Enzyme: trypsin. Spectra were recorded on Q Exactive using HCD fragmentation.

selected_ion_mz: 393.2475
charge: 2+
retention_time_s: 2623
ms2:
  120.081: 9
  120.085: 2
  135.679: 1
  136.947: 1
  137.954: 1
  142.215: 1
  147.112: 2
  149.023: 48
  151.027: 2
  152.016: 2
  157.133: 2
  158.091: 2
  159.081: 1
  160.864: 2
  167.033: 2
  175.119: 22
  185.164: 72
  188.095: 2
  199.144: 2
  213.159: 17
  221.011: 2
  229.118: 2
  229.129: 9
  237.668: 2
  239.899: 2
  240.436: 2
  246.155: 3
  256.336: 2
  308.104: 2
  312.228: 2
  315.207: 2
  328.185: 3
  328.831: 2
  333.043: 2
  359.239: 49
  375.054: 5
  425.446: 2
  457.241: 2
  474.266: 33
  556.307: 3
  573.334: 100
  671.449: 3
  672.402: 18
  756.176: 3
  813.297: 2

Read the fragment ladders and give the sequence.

The precursor m/z of 393.2475 at charge 2+ translates to a neutral mass of 784.480 Da.

Start at 19.018 (water plus a proton) and follow the y series from the C-terminus:
y1 175.119: +156.101 = R
y2 246.155: +71.036 = A
y3 359.239: +113.084 = L/I
y4 474.266: +115.027 = D
y5 573.334: +99.068 = V
y6 672.402: +99.068 = V
From the last y ion up to MH+: 113.09 = L/I

b series from the N-terminal end, starting value H+ (1.007):
b2 213.159: +212.152 = a gap that may be L/I + V (this step gives no order)
b3 312.228: +99.069 = V

Matched peptide: LVVDLAR. Calculated mass: 784.481 Da. The ladders do not distinguish L from I.

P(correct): 99%
Annotation:
158.09  y1-NH3
175.12  y1
185.16  a2
199.14  VV internal
213.16  b2
229.12  DL internal
229.13  y2-NH3
246.16  y2
312.23  b3
328.19  VDL internal
359.24  y3
457.24  y4-NH3
474.27  y4
556.31  y5-NH3
573.33  y5
672.40  y6